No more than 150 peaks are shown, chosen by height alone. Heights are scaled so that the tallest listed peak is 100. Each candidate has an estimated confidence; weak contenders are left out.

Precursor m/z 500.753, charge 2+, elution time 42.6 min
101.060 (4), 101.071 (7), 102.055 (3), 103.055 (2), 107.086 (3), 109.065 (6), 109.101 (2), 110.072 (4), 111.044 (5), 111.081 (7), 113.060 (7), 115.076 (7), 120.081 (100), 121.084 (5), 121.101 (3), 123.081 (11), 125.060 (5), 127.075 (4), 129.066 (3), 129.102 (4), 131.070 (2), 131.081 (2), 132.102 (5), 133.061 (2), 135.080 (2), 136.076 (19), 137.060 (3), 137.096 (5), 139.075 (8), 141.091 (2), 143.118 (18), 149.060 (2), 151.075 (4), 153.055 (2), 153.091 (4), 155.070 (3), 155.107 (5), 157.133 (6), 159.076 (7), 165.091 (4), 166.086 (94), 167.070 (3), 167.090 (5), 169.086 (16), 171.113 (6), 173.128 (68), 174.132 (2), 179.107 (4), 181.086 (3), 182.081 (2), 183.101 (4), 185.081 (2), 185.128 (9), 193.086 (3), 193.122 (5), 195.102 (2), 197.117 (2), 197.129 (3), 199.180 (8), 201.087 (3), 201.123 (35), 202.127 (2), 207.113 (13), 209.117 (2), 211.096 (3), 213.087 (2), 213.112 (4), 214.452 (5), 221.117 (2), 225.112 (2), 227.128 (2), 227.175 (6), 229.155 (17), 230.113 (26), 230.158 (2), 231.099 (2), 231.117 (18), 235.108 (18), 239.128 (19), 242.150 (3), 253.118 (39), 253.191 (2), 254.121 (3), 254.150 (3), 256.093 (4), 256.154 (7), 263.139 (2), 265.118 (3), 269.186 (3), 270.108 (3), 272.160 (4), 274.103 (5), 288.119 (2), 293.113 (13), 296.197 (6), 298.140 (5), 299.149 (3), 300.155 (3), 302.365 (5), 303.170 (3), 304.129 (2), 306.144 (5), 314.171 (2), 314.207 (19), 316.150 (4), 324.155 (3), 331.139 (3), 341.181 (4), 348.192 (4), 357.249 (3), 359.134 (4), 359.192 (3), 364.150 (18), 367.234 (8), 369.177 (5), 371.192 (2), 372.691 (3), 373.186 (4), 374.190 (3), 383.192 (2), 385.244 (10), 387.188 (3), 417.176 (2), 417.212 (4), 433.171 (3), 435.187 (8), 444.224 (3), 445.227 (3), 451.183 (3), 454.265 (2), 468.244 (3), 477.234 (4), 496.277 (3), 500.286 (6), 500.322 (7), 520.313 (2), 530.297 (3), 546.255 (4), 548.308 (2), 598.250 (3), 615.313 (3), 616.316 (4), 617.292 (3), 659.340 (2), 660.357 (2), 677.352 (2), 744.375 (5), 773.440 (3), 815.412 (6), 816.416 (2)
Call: SLLAYEASF
Assignment confidence: 99%
Explained intensity: 53%
Bonds covered: 7 of 8
Peptide ends: one end was not made by the enzyme
Residues the ladder does not order: S1-L2
Fragment ions:
y1+ 166.086
y2+ 253.118
y3+ 324.155
b2+ 201.123
b3+ 314.207
b4+ 385.244
b5+ 548.308
b6+ 677.352
y2-H2O+ 235.108
y3-H2O+ 306.144
y4-H2O+ 435.187
y5-H2O+ 598.250
b3-H2O+ 296.197
b4-H2O+ 367.234
b5-H2O+ 530.297
b6-H2O+ 659.340
a2+ 173.128
a4+ 357.249
a5+ 520.313
internal AS-CO 131.081
internal LA-CO 157.133
internal AS 159.076
internal LA 185.128
internal LL-CO 199.180
internal EA 201.087
internal LL 227.175
internal YE-CO 265.118
internal EAS-H2O 270.108
internal EAS 288.119
internal YE 293.113
internal LAY 348.192
internal AYE 364.150
internal YEAS 451.183
internal LAYE 477.234
immonium E 102.055
immonium F 120.081
immonium Y 136.076
immonium F M+1 121.084
y1+ M+1 167.090
a2+ M+1 174.132
b2+ M+1 202.127
y2+ M+1 254.121

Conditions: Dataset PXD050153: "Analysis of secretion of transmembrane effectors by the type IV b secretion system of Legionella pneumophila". Species of origin: Legionella pneumophila. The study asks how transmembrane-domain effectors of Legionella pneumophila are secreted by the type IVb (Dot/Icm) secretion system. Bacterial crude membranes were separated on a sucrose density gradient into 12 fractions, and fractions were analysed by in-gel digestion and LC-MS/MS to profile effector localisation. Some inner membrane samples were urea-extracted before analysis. Proteins were subjected to digestion with trypsin. Precursors were fragmented using HCD; instrument: Q Exactive.